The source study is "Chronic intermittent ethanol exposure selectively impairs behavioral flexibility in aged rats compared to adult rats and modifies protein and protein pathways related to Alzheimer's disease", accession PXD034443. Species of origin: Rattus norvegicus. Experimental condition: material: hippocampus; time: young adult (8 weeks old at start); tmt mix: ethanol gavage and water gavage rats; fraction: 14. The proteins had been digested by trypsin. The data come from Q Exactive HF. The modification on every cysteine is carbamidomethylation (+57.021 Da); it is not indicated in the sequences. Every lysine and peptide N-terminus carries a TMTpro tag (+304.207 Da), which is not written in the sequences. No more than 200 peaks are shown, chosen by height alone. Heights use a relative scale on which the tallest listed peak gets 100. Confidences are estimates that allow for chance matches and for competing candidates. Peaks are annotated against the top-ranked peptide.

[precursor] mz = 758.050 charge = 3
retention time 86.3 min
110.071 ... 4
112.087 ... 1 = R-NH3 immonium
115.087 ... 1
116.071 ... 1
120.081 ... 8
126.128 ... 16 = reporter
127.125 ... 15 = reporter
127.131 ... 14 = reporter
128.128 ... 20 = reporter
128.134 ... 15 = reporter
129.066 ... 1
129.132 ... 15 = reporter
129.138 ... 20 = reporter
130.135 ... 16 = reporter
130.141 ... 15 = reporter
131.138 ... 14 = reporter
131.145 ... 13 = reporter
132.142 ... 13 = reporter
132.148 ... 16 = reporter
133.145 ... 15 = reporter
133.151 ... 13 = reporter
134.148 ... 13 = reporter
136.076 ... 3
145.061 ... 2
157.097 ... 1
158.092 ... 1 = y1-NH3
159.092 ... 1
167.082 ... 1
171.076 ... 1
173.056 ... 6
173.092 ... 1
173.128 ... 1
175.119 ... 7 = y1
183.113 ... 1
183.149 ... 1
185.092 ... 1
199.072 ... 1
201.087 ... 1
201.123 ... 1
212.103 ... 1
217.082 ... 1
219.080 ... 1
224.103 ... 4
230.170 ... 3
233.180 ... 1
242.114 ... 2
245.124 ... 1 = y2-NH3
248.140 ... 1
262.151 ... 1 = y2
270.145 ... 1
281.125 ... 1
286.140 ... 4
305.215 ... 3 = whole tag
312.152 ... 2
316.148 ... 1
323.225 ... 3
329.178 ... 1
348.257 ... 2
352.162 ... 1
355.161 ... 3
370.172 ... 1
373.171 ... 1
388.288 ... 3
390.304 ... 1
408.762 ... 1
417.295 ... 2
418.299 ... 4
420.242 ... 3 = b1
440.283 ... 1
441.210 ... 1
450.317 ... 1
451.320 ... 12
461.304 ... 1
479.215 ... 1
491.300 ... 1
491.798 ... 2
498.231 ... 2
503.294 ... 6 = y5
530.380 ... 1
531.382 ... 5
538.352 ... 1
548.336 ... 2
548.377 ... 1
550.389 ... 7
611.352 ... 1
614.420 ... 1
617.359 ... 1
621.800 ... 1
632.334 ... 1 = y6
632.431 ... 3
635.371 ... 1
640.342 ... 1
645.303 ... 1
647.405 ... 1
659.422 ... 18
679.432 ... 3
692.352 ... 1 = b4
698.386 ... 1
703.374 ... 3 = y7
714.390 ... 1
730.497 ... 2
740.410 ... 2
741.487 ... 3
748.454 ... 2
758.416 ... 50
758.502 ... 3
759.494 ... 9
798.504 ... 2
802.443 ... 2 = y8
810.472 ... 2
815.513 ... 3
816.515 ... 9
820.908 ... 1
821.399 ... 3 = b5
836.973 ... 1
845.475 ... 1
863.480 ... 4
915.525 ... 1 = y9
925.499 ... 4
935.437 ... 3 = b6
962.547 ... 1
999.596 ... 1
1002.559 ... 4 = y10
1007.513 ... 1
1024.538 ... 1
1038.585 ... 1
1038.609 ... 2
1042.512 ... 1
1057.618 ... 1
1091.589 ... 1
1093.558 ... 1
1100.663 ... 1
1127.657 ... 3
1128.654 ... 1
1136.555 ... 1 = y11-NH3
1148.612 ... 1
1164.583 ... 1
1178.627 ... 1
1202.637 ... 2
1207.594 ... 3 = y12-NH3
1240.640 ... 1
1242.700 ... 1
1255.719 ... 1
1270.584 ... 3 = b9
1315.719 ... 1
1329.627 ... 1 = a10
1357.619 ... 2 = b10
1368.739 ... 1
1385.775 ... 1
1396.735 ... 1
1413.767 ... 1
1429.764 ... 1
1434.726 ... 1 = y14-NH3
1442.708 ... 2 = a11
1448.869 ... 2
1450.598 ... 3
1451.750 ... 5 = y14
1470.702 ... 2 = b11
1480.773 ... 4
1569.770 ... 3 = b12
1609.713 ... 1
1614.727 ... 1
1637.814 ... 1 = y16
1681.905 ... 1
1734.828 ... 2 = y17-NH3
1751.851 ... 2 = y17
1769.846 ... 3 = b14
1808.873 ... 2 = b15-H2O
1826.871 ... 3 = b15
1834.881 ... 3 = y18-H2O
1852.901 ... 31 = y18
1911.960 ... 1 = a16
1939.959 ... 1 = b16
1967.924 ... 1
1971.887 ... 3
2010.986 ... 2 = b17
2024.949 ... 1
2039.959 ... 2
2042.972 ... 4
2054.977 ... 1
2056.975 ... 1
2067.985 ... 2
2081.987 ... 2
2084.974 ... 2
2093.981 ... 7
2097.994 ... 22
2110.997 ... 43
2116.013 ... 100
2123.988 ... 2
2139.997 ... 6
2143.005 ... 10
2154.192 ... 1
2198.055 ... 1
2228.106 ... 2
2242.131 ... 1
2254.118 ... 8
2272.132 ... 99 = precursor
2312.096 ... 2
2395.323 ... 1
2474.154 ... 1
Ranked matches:
* DTNGENIAESLVAEGLASR with a sodium ion in place of a proton (+21.982 Da); the site is not settled [very likely, 90%]
Precursor neutral mass: 2271.128 Da